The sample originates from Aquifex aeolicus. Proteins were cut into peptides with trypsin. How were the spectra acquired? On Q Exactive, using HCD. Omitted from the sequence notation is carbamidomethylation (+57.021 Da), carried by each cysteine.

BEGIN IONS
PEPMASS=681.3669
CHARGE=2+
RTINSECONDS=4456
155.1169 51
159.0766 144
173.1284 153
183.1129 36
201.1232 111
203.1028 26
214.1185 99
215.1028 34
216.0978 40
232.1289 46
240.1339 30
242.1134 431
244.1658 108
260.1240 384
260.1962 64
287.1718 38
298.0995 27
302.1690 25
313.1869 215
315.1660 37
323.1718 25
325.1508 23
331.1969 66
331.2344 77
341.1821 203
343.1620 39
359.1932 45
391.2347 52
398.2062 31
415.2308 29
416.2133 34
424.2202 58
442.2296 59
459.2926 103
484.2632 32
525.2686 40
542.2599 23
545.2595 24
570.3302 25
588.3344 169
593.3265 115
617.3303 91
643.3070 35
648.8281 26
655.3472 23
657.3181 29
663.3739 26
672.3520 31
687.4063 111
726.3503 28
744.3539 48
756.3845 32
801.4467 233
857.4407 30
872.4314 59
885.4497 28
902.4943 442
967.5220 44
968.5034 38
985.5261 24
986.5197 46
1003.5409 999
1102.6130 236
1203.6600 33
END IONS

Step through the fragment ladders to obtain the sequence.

The precursor ion at m/z 681.3669 carries charge 2+, so its neutral mass is 1360.719 Da.

From the C-terminus, the y series, with water plus one proton (19.018) as its origin:
y2 260.1962: +241.1784 = a gap (could be K + L/I, in either order)
y3 331.2344: +71.0382 = A
y4 459.2926: +128.0582 = Q
y5 588.3344: +129.0418 = E
y6 687.4063: +99.0719 = V
y7 801.4467: +114.0404 = N
y8 902.4943: +101.0476 = T
y9 1003.5409: +101.0466 = T
y10 1102.6130: +99.0721 = V
y11 1203.6600: +101.0470 = T
MH+ exceeds the last y ion by 158.07, corresponding to a gap (could be A + S, or G + T, in either order)

b fragments, read from the N-terminus, starting with one proton (1.007):
b2 159.0766: +158.0693 = a gap (could be A + S, or G + T, in either order)
b3 260.1240: +101.0474 = T
b4 359.1932: +99.0692 = V

Combined: (158.0693 Da)TVTTNVEQA(241.1784 Da). These steps give only the mass of each gap.

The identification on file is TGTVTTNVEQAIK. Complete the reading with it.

158.0693 Da is TG, whose residues add up to 158.069.
241.1784 Da is IK, whose residues add up to 241.179.
Peptide mass: 1360.720 Da (calculated).

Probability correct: 0.99
Peak assignments:
ion	m/z
b(2)	159.0766
internal-TV-CO	173.1284
internal-TV-H2O	183.1129
internal-TV	201.1232
internal-TT	203.1028
internal-NV	214.1185
internal-TN	216.0978
a(3)	232.1289
b(3)-H2O	242.1134
b(3)	260.1240
y(2)	260.1962
internal-TVT	302.1690
internal-QAI	313.1869
internal-TNV	315.1660
internal-NVE-H2O	325.1508
a(4)	331.1969
y(3)	331.2344
b(4)-H2O	341.1821
internal-NVE	343.1620
b(4)	359.1932
internal-VTTN	416.2133
b(5)-H2O	442.2296
y(4)	459.2926
y(5)-H2O	570.3302
y(5)	588.3344
y(11)-H2O(2+)	593.3265
b(7)-H2O	657.3181
y(6)	687.4063
b(8)-H2O	756.3845
y(7)	801.4467
y(8)	902.4943
y(9)-H2O	985.5261
y(9)-NH3	986.5197
y(9)	1003.5409
y(10)	1102.6130
y(11)	1203.6600